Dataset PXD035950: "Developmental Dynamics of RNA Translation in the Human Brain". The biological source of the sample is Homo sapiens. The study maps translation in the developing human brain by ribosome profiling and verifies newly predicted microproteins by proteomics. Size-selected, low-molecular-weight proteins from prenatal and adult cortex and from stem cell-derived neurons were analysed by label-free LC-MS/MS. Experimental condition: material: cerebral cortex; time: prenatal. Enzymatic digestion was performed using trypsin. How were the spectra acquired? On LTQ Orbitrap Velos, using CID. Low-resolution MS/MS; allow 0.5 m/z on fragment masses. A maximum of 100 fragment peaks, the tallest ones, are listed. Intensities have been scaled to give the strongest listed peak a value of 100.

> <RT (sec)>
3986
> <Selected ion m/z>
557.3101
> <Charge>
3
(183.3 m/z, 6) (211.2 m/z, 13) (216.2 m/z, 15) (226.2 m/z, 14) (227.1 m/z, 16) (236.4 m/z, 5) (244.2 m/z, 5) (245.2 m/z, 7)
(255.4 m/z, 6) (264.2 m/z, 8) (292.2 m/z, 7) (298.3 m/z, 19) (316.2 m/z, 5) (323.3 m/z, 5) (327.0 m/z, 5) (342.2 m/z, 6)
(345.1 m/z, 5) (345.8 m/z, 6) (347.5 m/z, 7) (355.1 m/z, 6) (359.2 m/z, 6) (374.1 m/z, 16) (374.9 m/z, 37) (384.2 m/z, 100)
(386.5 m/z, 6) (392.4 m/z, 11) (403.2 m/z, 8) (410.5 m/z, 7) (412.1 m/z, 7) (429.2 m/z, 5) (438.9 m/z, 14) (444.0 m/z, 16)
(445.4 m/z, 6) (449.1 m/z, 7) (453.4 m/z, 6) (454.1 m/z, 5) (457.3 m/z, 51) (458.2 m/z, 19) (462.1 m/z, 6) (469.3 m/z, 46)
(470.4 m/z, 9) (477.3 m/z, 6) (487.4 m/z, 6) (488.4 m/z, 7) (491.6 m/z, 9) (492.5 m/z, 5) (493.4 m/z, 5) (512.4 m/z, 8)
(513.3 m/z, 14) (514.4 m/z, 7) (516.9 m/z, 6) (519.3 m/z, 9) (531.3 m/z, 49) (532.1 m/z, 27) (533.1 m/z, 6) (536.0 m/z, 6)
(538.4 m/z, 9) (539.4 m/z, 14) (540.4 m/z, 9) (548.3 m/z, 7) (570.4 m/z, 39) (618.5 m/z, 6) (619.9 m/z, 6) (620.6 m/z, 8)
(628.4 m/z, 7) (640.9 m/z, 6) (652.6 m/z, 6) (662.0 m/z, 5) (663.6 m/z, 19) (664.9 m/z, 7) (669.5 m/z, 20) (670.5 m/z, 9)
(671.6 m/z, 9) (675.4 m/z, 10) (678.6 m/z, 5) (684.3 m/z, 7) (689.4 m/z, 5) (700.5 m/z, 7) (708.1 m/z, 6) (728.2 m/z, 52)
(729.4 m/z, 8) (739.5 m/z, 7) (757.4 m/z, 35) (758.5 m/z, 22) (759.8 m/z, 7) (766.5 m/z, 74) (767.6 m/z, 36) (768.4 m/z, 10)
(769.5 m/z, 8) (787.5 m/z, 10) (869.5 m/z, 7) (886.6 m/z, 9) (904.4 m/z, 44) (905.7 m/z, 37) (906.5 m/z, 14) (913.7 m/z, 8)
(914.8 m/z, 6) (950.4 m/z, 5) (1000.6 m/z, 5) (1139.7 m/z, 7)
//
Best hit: SKESVPEFPLSPPKK
Probability: 98%
PTMs: none; Elemental formula: C77H124N18O23; Monoisotopic mass: 1668.9087 Da; Precursor mass error: -0.1 ppm; Matched intensity: 49%; Bond coverage: 9 of 14; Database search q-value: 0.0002; Protein: Stathmin (STMN1, P16949); Residues: 28-42; Species: Homo sapiens; Precursor neutral mass: 1668.908 Da
Interpreted peaks:
216.2  b2
384.2  y7++
457.3  y8++
469.3  y4
470.4  y4 M+1
531.3  b5
538.4  y5-H2O
539.4  y5-NH3
570.4  y10++
619.9  y11++
628.4  b6
663.6  y12++
669.5  y6
670.5  y6 M+1
728.2  y13++
757.4  b7
758.5  b7 M+1
766.5  y7
767.6  y7 M+1
904.4  b8
1139.7  y10